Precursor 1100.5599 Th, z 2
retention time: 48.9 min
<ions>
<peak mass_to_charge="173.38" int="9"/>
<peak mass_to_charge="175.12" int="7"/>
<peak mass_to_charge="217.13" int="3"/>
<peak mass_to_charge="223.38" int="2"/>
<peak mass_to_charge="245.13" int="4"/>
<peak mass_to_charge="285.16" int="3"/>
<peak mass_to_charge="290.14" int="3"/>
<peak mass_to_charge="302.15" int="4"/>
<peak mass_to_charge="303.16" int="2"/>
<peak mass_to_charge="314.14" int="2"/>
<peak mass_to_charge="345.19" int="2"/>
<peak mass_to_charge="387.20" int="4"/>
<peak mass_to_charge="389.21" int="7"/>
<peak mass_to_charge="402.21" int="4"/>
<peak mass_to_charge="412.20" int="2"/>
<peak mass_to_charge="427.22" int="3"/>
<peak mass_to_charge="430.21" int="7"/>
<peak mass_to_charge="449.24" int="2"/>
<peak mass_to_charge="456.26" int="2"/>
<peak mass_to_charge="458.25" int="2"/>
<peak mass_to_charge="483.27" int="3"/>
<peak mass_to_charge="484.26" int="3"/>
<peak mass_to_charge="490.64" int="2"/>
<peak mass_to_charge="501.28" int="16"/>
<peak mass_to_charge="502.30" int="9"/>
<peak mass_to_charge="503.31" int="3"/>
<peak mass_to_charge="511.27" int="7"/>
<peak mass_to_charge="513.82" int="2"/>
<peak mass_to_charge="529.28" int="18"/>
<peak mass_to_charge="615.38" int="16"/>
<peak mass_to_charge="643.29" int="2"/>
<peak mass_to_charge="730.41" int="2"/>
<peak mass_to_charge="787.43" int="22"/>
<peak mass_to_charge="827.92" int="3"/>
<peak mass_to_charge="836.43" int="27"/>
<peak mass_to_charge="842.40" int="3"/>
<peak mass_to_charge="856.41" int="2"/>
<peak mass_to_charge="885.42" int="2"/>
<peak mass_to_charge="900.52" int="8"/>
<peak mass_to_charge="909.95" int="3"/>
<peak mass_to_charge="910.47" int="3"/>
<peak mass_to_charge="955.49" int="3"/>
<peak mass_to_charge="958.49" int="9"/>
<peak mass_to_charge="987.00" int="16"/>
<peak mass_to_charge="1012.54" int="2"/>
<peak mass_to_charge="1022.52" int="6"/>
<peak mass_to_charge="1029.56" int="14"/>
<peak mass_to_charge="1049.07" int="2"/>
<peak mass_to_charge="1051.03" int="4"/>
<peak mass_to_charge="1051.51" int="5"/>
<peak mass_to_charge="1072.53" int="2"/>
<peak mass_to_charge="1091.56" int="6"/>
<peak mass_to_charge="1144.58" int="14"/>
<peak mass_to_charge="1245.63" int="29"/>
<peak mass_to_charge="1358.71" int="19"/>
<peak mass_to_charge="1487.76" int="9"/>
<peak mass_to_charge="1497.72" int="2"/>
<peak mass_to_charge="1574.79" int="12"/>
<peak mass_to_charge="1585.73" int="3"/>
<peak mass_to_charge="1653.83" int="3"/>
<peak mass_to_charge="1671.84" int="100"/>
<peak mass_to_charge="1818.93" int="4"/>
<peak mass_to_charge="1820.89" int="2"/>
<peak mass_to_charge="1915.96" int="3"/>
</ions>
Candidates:
1) VGAGPFPSELTDEIGDLLVDR (prob. 0.99)
PTMs: none | Chemical formula: C97H154N24O34 | Theoretical neutral mass: 2199.1059 Da | Mass error: -0.3 ppm | Explained intensity: 86% | Cleavages seen: 20 of 20 | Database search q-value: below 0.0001 | Protein match: Adenylosuccinate synthetase (purA, A0A0D8FY96) | Position in protein: 273-293 | Taxon: Ferrimicrobium acidiphilum | Order not shown by the fragments: none
Ion assignments:
| m/z | ion |
|---|---|
| 175.12 | y1 |
| 290.14 | y2 |
| 389.21 | y3 |
| 502.30 | y4 |
| 615.38 | y5 |
| 730.41 | y6 |
| 787.43 | y7 |
| 900.52 | y8 |
| 1029.56 | y9 |
| 1144.58 | y10 |
| 1245.63 | y11 |
| 1358.71 | y12 |
| 1487.76 | y13 |
| 1574.79 | y14 |
| 1671.84 | y15 |
| 836.43 | y15++ |
| 1818.93 | y16 |
| 909.95 | y16++ |
| 1915.96 | y17 |
| 958.49 | y17++ |
| 987.00 | y18++ |
| 1022.52 | y19++ |
| 1051.03 | y20++ |
| 285.16 | b4 |
| 529.28 | b6 |
| 842.40 | b9 |
| 955.49 | b10 |
| 1585.73 | b16 |
| 1012.54 | y9-NH3 |
| 1653.83 | y15-H2O |
| 827.92 | y15-NH3++ |
| 511.27 | b6-H2O |
| 501.28 | a6 |
| 1091.56 | p-H2O++ |
| 217.13 | internal PF-CO |
| 245.13 | internal PF |
| 302.15 | internal GPF |
| 314.14 | internal PSE |
| 427.22 | internal PSEL |
| 643.29 | internal PSELTD |

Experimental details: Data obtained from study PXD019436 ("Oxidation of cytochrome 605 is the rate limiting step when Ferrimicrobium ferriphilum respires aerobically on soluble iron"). The sample is from Ferrimicrobium acidiphilum DSM 19497. Conditions of this sample: strain: DSM 19497; material: cells. Digestion enzyme: trypsin. Spectra from Orbitrap Fusion, fragmentation method HCD.